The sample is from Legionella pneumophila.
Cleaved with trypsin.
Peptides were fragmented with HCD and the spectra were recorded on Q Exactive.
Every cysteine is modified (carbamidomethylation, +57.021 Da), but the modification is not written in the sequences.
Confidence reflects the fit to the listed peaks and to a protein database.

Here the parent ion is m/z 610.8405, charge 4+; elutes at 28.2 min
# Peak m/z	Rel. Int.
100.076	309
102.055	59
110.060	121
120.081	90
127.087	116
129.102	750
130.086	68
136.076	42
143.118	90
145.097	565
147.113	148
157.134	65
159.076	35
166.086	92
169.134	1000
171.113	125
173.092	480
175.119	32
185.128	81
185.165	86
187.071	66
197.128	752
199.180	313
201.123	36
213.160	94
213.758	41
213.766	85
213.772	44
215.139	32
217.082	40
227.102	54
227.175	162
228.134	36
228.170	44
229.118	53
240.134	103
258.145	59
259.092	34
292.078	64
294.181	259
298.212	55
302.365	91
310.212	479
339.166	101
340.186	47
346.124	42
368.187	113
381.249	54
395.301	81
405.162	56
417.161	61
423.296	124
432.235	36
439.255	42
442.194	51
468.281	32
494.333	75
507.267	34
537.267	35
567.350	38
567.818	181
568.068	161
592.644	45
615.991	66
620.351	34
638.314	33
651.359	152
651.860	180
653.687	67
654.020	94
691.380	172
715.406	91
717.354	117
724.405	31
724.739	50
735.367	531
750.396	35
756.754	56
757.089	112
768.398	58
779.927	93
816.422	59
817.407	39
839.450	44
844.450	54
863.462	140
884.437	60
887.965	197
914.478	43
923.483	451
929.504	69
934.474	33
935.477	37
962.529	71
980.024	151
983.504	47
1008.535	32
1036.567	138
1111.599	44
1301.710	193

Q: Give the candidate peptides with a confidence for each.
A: ATPVLIASEEKPEIVKPTNEFK
Reliability: 99%

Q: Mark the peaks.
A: [(147.113, "y1 +K"), (294.181, "y2 +F"), (537.267, "y4 +NE"), (638.314, "y5 +T"), (735.367, "y6 +P"), (368.187, "y6^2"), (863.462, "y7 +K"), (432.235, "y7^2"), (962.529, "y8 +V"), (1301.710, "y11 +PEI"), (651.359, "y11^2"), (715.406, "y12^2 +K"), (779.927, "y13^2 +E"), (844.450, "y14^2 +E"), (887.965, "y15^2 +S"), (923.483, "y16^2 +A"), (615.991, "y16^3"), (980.024, "y17^2 +I"), (653.687, "y17^3"), (1036.567, "y18^2 +L"), (691.380, "y18^3"), (724.405, "y19^3 +V"), (756.754, "y20^3 +P"), (567.818, "y20^4"), (173.092, "b2 +AT"), (129.102, "y1-18"), (130.086, "y1-17"), (717.354, "y6-18"), (914.478, "y16-18^2"), (145.097, "a2"), (298.212, "int(LIA)"), (310.212, "int(PVL)"), (340.186, "int(PEI)"), (346.124, "int(SEE)"), (417.161, "int(ASEE)"), (423.296, "int(PVLI)"), (439.255, "int(PEIV)"), (442.194, "int(PTNE)"), (468.281, "int(KPEI)"), (494.333, "int(PVLIA)"), (567.350, "int(PEIVK)"), (102.055, "immonium E"), (120.081, "immonium F"), (568.068, "y20^4+i"), (651.860, "y11^2+i"), (654.020, "y17^3+i"), (724.739, "y19^3+i"), (757.089, "y20^3+i")]